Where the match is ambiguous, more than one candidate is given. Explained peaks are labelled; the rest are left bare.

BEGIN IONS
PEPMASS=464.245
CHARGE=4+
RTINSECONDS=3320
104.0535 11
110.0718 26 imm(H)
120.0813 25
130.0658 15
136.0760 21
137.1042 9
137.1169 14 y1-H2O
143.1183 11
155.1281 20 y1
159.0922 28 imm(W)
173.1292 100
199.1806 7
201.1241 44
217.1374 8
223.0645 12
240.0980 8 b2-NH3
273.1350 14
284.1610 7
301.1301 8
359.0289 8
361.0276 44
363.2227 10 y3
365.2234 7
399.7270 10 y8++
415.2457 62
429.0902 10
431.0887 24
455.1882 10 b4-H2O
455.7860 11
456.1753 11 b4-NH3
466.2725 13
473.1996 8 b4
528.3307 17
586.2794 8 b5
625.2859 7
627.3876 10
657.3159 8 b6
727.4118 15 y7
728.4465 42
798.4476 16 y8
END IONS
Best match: QQTDIAVNWAGGLHHAK(+8.01), 90%
Explained intensity: 26%
Cleavages seen: 7 of 16
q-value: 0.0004
Residues the ladder does not order: Q1-D4, V7-W9, G11-H14, H15-A16

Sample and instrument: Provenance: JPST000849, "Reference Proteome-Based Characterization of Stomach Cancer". The sample derives from Homo sapiens. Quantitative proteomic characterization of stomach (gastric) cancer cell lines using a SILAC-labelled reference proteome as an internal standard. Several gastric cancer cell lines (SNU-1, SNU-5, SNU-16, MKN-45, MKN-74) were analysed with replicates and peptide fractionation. Recorded for this sample: strain: SNU-16; material: cells; health: stomach cancer; fraction: fraction 6. Digestion was done with trypsin. Fragment spectra were generated by HCD and measured on Q Exactive.